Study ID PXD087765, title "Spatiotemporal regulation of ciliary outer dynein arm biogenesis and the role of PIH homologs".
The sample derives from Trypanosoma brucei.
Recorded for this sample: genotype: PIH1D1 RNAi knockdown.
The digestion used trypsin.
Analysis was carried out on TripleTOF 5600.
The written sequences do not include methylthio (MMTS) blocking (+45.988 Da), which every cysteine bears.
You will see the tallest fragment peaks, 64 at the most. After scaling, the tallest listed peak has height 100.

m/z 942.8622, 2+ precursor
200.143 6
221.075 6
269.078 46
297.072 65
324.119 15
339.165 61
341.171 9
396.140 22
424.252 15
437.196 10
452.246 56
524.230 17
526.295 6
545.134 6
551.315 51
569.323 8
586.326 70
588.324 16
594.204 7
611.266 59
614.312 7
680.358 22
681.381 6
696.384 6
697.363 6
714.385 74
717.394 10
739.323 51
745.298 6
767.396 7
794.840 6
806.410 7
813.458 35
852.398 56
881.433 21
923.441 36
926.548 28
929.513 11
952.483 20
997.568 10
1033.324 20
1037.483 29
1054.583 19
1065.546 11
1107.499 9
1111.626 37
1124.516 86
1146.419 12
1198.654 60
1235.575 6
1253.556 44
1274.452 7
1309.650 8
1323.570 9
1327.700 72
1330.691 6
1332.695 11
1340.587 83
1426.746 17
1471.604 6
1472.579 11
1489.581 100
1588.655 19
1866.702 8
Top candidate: CFVCSESNALQSSICR
How sure: 99%
Molecular formula: C73H121N21O25S6
Mass error: -3.6 ppm
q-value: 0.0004
Protein's organism: Trypanosoma brucei
Observed mass: 1883.710 Da
Peak identities: 1489.581 y13, 1124.516 y10, 1340.587 y12, 297.072 b2, 611.266 y5, 852.398 y7, 739.323 y6, 269.078 a2, 1253.556 y11, 923.441 y8, 1037.483 y9, 396.140 b3, 1033.324 b9, 1588.655 y14, 524.230 y4, 324.119 y2, 1146.419 b10, 1472.579 y13-17, 437.196 y3, 1323.570 y12-17, 1107.499 y10-17, 1274.452 b11, 745.298 y13^2+, 794.840 y14^2+, 545.134 b4